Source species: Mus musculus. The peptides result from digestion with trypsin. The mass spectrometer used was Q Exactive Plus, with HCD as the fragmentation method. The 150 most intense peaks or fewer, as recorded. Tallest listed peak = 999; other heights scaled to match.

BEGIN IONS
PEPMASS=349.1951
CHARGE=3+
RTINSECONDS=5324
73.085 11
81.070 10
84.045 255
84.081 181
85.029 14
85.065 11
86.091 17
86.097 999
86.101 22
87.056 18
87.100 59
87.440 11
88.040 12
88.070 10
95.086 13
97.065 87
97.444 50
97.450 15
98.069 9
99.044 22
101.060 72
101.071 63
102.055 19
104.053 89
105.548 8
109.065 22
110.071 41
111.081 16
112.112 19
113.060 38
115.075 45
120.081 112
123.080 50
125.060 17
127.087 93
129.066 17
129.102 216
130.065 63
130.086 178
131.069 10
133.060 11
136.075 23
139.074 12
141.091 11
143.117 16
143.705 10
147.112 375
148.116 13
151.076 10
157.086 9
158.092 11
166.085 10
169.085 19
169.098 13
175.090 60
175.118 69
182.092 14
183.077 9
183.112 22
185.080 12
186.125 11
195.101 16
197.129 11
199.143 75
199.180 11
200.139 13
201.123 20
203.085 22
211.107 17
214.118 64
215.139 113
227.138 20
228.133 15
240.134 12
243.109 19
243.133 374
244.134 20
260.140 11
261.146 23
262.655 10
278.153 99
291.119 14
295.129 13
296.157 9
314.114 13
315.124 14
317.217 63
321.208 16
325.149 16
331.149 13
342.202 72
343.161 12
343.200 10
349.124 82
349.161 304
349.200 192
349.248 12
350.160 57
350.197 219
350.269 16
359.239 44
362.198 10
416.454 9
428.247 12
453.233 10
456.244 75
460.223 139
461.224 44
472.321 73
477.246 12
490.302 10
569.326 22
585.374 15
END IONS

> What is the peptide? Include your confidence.
LEVNLQAMK, 98%

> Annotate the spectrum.
immonium E-H2O 84.045
immonium K-NH3 84.081
immonium L/I 86.097
immonium N 87.056
immonium L/I iso1 87.100
immonium Q 101.071
immonium E 102.055
immonium M 104.053
y_1-H2O 129.102
y_1-NH3 130.086
y_1 147.112
y_1 iso1 148.116
internal AM-CO 175.090
internal VN-CO 186.125
internal NL-CO 200.139
internal AM 203.085
internal VN 214.118
a_2 215.139
internal NL 228.133
b_2 243.133
b_2 iso1 244.134
y_2-H2O 260.140
y_2 278.153
internal EVN-H2O 325.149
b_3 342.202
internal EVN 343.161
a_4 428.247
b_4 456.244
y_4-NH3 460.223
y_4-NH3 iso1 461.224
y_4 477.246
b_5 569.326